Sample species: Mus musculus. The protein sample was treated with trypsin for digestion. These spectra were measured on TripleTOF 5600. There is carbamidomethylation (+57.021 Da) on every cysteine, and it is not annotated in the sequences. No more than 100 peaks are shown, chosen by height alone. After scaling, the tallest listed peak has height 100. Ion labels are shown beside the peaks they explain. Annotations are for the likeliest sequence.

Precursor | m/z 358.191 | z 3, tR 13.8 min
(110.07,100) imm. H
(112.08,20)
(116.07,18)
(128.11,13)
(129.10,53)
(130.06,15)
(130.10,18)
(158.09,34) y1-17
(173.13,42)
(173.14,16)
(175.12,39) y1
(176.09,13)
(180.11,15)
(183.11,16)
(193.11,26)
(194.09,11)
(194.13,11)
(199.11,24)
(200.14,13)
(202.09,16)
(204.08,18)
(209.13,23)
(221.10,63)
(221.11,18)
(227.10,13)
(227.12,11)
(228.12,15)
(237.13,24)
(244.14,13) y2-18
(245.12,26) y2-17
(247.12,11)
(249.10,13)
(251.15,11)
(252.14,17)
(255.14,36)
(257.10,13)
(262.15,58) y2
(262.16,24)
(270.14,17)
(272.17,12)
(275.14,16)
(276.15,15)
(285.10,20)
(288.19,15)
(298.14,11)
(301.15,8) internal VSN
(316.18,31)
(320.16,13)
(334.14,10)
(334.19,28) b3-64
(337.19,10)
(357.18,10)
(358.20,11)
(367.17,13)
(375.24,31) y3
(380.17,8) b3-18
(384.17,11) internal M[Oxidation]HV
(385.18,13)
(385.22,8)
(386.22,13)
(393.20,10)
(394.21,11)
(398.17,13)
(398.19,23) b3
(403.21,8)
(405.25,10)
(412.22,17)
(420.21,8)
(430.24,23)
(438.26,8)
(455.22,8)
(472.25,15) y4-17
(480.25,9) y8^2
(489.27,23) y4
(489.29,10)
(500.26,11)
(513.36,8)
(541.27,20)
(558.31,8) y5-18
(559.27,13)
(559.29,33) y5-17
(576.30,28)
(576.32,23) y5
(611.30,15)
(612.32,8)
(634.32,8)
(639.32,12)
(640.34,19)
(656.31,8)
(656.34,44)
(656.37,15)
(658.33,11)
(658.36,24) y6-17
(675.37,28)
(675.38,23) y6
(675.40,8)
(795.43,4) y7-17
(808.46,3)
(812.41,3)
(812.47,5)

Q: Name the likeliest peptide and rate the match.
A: LM[Oxidation]HVSNLSR
Conf.: secure, 99%

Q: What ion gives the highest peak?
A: Identity of m/z 110.07: imm. H - the immonium ion of histidine.

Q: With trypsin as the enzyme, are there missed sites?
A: None present.